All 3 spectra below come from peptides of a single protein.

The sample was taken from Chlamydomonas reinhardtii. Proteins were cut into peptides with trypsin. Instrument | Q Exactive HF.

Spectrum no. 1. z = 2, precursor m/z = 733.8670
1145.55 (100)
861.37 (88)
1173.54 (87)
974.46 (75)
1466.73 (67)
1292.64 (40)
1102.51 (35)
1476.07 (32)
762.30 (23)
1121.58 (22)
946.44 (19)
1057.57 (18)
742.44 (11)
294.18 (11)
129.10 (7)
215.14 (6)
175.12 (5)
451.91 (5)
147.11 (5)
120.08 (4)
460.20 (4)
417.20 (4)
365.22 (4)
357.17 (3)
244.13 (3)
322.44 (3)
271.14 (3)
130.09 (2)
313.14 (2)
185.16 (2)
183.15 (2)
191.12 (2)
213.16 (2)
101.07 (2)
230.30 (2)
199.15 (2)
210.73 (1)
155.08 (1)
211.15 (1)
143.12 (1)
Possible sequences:
  [-17.0265]-QSERDYVLQAFK (0.99)
Fragment ions:
1145.55 (100) "a10"
861.37 (88) "b7"
1173.54 (87) "b10"
974.46 (75) "b8"
1466.73 (67) "precursor"
1292.64 (40) "none"
1102.51 (35) "b9"
1476.07 (32) "none"
762.30 (23) "b6"
1121.58 (22) "none"
946.44 (19) "none"
1057.57 (18) "none"
742.44 (11) "none"
294.18 (11) "y2"
129.10 (7) "y1-H2O"
215.14 (6) "none"
175.12 (5) "none"
451.91 (5) "none"
147.11 (5) "y1"
120.08 (4) "imm(F)"
460.20 (4) "none"
417.20 (4) "none"
365.22 (4) "y3"
357.17 (3) "none"
244.13 (3) "none"
322.44 (3) "none"
271.14 (3) "none"
130.09 (2) "y1-NH3"
313.14 (2) "none"
185.16 (2) "int. VL-CO"
183.15 (2) "none"
191.12 (2) "none"
213.16 (2) "int. VL"
101.07 (2) "imm(Q)"
230.30 (2) "none"
199.15 (2) "none"
210.73 (1) "none"
155.08 (1) "none"
211.15 (1) "none"
143.12 (1) "none"

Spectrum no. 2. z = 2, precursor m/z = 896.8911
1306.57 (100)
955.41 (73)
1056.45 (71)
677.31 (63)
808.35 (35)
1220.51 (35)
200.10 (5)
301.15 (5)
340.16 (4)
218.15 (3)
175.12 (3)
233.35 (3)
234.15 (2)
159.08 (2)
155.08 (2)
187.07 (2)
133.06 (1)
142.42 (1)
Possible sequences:
  AGATGESYTFMSQEDAK (0.99)
Fragment ions:
1306.57 (100) "y11"
955.41 (73) "y8"
1056.45 (71) "y9"
677.31 (63) "y6"
808.35 (35) "y7"
1220.51 (35) "none"
200.10 (5) "b3"
301.15 (5) "b4"
340.16 (4) "b5-H2O"
218.15 (3) "y2"
175.12 (3) "none"
233.35 (3) "none"
234.15 (2) "none"
159.08 (2) "int. TG"
155.08 (2) "none"
187.07 (2) "int. GE"
133.06 (1) "none"
142.42 (1) "none"

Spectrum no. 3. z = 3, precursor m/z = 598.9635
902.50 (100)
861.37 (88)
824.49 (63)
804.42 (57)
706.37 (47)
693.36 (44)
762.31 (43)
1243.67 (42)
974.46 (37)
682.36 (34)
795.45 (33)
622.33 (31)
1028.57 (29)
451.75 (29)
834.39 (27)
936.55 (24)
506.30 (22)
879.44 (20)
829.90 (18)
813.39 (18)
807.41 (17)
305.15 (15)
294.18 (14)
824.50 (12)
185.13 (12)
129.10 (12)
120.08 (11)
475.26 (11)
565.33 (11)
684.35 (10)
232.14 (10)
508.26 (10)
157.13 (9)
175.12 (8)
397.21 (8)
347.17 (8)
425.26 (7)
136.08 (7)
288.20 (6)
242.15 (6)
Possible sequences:
  [-17.0265]-QSERDYVLQAFKDGR (0.99)
Fragment ions:
902.50 (100) "none"
861.37 (88) "b7"
824.49 (63) "none"
804.42 (57) "none"
706.37 (47) "none"
693.36 (44) "y6"
762.31 (43) "b6"
1243.67 (42) "none"
974.46 (37) "b8"
682.36 (34) "none"
795.45 (33) "none"
622.33 (31) "y5"
1028.57 (29) "none"
451.75 (29) "none"
834.39 (27) "none"
936.55 (24) "none"
506.30 (22) "none"
879.44 (20) "none"
829.90 (18) "none"
813.39 (18) "none"
807.41 (17) "none"
305.15 (15) "none"
294.18 (14) "none"
824.50 (12) "none"
185.13 (12) "none"
129.10 (12) "none"
120.08 (11) "imm(F)"
475.26 (11) "y4"
565.33 (11) "none"
684.35 (10) "none"
232.14 (10) "y2"
508.26 (10) "none"
157.13 (9) "none"
175.12 (8) "y1"
397.21 (8) "none"
347.17 (8) "y3"
425.26 (7) "none"
136.08 (7) "imm(Y)"
288.20 (6) "none"
242.15 (6) "none"

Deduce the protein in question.
RNA helicase (CHLRE_01g021600v5, A0A2K3E652).

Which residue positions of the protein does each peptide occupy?
QSERDYVLQAFK (408-419), QSERDYVLQAFKDGR (408-422), AGATGESYTFMSQEDAK (466-482).

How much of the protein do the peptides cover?
Coverage by residue: 32 of 623 (5%).